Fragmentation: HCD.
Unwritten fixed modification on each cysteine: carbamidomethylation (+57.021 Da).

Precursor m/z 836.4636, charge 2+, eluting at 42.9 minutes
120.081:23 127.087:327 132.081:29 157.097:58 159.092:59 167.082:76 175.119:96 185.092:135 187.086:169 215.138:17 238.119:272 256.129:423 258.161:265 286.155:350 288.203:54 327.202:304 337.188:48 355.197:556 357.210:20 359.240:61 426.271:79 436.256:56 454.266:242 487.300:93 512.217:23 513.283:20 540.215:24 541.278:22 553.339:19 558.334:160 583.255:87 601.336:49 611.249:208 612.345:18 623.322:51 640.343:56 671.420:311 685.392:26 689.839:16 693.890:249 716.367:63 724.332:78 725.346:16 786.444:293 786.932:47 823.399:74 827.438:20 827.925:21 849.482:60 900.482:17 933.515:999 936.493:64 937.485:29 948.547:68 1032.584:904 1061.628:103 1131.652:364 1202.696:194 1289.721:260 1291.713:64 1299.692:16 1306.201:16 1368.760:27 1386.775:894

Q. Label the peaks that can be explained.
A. imm F = 120.081, internal-PS-CO = 157.097, imm W = 159.092, internal-PS-H2O = 167.082, y(1) = 175.119, internal-PS = 185.092, internal-PSA-H2O = 238.119, internal-PSA = 256.129, a(2) = 258.161, b(2) = 286.155, y(2) = 288.203, internal-PSAV = 355.197, y(3) = 359.240, internal-PSAVV = 454.266, y(4) = 487.300, a(5) = 513.283, b(5) = 541.278, y(5) = 558.334, internal-PSAVVF = 601.336, b(6) = 640.343, y(6) = 671.420, y(13)^2 = 693.890, y(7) = 786.444, y(14)^2 = 786.932, y(8) = 933.515, y(9) = 1032.584, y(10) = 1131.652, y(11) = 1202.696, y(12) = 1289.721, y(13)-H2O = 1368.760, y(13) = 1386.775

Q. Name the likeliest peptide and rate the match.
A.
1) VWPSAVVFDLAQALR (confidence 99%)

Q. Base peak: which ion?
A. Ion: y(8). m/z: 933.515. Corresponds to the last 8 residues (FDLAQALR), charge 1+.